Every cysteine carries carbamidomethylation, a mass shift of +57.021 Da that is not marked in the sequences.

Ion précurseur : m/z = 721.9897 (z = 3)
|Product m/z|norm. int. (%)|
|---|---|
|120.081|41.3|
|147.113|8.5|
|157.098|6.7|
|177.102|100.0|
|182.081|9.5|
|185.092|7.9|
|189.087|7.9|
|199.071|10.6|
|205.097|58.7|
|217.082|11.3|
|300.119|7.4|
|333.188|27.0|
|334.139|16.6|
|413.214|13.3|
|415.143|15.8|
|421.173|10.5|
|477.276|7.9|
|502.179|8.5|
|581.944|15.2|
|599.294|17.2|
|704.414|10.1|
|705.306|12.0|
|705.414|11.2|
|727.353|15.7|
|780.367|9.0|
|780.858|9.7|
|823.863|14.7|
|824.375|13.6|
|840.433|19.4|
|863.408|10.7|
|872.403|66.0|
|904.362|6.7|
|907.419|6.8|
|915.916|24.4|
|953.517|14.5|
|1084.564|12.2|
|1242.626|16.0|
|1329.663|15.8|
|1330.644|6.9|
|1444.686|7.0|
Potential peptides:
1. GFESPSDN[Deamidated]SSAMLLQWHEK | 95%
PTMs: deamidation on N8 | Elemental formula: C94H138N24O33S | Monoisotopic mass: 2162.9579 Da | Error: -4.9 ppm | Explained intensity: 79% | Backbone bonds with an ion: 14 of 18 | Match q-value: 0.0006 | Protein match: Actin-related protein 2/3 complex subunit 5 (ARPC5, O15511) | Position in protein: 113-131 | Residues whose order the peaks leave open: G1-F2, P5-S6, S10-A11, H17-E18
Fragment assignments:
120.08  imm. F
147.11  y1
157.10  internal SP-CO
177.10  a2
185.09  internal SP
189.09  internal ES-CO
199.07  internal ES-H2O
205.10  b2
217.08  internal ES
300.12  internal PSD
334.14  b3
413.21  y3
415.14  internal PSDN[Deamidated]
421.17  b4
502.18  internal PSDN[Deamidated]S
599.29  y4
727.35  y5
780.37  y13++
840.43  y6
863.41  y15-H2O++
872.40  y15++
915.92  y16++
953.52  y7
1084.56  y8
1242.63  y10
1329.66  y11
1444.69  y12

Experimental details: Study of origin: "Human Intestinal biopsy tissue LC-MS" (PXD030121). Organism: Homo sapiens. Sample conditions: material: colon biopsy tissue; clinical group: severe ulcerative colitis; treatment: none (no infliximab history). Proteins were subjected to digestion with trypsin. For these measurements the instrument was Orbitrap Exploris 480 and fragmentation was done by HCD.